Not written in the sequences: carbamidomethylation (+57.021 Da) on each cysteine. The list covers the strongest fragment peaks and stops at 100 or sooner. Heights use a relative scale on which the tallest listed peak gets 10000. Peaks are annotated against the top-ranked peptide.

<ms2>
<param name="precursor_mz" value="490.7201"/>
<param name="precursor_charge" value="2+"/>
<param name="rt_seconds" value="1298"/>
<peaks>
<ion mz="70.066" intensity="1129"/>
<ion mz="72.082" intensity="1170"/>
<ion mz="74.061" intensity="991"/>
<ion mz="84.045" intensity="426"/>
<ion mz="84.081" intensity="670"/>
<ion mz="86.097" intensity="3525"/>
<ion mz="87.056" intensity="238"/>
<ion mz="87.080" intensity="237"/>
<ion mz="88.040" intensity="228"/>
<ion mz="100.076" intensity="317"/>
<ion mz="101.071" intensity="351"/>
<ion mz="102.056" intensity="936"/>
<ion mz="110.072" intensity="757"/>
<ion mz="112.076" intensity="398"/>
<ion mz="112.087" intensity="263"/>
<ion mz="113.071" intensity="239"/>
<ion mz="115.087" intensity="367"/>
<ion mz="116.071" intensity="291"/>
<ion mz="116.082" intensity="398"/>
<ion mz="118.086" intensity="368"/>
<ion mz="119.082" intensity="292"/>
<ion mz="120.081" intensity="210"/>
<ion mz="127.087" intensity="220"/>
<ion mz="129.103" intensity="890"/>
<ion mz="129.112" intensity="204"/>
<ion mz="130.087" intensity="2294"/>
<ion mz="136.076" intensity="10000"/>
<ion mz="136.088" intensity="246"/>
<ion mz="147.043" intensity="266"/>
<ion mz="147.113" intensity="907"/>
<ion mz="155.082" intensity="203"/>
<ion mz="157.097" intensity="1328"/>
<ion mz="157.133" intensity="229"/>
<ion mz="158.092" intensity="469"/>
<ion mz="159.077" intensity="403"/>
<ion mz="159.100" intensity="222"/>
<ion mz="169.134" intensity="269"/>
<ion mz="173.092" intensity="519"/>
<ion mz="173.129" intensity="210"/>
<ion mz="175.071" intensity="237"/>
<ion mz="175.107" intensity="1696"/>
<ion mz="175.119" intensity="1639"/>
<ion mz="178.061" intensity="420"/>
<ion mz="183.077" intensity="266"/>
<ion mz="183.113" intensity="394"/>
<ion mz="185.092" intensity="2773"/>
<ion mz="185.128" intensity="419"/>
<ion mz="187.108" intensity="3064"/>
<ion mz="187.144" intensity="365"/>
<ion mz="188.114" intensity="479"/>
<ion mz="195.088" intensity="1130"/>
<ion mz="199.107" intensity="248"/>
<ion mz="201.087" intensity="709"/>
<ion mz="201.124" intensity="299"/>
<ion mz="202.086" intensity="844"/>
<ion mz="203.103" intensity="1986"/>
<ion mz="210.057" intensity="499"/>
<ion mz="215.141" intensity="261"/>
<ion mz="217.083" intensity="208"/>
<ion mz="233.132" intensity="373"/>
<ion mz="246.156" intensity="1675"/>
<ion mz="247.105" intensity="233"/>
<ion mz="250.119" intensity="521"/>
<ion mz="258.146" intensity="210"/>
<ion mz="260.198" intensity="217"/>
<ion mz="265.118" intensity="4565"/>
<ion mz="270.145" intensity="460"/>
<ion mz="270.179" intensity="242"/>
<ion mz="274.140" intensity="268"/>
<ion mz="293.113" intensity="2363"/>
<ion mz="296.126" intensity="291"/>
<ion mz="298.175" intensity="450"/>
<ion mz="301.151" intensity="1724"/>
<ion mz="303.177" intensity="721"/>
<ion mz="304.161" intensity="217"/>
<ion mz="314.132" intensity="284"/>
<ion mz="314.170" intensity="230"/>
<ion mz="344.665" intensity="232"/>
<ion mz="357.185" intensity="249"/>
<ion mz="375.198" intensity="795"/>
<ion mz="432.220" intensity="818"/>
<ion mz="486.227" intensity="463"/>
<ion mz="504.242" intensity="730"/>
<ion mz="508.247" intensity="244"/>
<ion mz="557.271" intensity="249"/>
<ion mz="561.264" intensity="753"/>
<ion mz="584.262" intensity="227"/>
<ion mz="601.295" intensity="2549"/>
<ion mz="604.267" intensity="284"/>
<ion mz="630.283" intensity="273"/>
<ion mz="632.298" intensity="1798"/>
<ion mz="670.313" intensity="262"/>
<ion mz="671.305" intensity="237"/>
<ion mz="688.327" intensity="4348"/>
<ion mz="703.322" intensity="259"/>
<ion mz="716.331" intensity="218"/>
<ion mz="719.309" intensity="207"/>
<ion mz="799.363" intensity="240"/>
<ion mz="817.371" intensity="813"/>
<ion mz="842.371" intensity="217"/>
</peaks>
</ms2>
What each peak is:
175.119: y1 +R
246.156: y2 +A
375.198: y3 +E
504.242: y4 +E
601.295: y5 +P
301.151: y5²⁺
688.327: y6 +S
344.665: y6²⁺
817.371: y7 +E
293.113: b2 +YE
158.092: y1-NH3
357.185: y3-H2O
486.227: y4-H2O
584.262: y5-NH3
670.313: y6-H2O
671.305: y6-NH3
799.363: y7-H2O
265.118: a2
157.097: SP-CO internal
173.092: EA-CO internal
183.077: EA-H2O internal
185.092: SP internal
201.087: EA internal
217.083: ES internal
296.126: ESP-H2O internal
314.132: ESP internal
70.066: P immonium
84.045: E-H2O immonium
102.056: E immonium
112.087: R-NH3 immonium
129.112: R immonium
136.076: Y immonium
Interpretation: YESPEEAR
ID confidence: 99%
Not ruled out: n/a
Modifications: none
Formula: C41H61N11O17
Calculated mass: 979.4247 Da
Precursor error: +1.0 ppm
Backbone bonds with an ion: 7 of 7
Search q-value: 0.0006
Protein match: DUF4149 domain-containing protein (CELE_F21F3.6, P91269)
Organism: Caenorhabditis elegans
Observed mass: 979.426 Da

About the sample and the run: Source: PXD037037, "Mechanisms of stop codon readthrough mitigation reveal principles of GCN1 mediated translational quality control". Species in the dataset: Caenorhabditis elegans and Homo sapiens. For digestion, trypsin was used. Note that the data were acquired on Q Exactive HF with HCD fragmentation.